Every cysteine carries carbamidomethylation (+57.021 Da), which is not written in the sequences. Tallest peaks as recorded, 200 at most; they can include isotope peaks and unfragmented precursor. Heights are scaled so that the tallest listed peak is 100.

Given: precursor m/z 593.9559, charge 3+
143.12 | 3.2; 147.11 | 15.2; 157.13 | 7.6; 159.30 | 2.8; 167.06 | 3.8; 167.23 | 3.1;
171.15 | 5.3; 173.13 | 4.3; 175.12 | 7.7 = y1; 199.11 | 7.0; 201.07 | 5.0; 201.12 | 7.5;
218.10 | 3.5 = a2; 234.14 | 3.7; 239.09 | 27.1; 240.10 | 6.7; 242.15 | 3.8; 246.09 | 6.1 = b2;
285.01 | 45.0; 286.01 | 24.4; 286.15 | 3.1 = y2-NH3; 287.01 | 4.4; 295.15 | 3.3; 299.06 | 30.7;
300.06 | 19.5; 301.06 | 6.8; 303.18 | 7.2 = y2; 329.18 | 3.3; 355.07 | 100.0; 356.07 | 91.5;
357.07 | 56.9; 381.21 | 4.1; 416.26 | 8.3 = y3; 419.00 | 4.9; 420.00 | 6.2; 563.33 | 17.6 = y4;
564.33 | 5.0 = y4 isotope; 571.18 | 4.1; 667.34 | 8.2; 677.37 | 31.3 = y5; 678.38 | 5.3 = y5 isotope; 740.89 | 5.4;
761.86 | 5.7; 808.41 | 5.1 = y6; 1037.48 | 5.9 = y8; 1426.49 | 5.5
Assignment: MNPTVTVDNMNFIQR
Confidence in the match: very high
Calculated mass: 1778.8444 Da
Matched intensity: 17%
Backbone bonds with an ion: 8 of 14
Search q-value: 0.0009
Observed mass: 1778.846 Da
Residues whose order the peaks leave open: M1-N2, P3-V7, D8-N9

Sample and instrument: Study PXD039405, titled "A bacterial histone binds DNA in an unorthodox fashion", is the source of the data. Experimental condition: organism: Bdellovibrio bacteriovorus; material: cells; extract: whole cell extract; method: Q Exactive, HCD, 120 min gradient. For digestion, trypsin was used. Precursors were fragmented using HCD.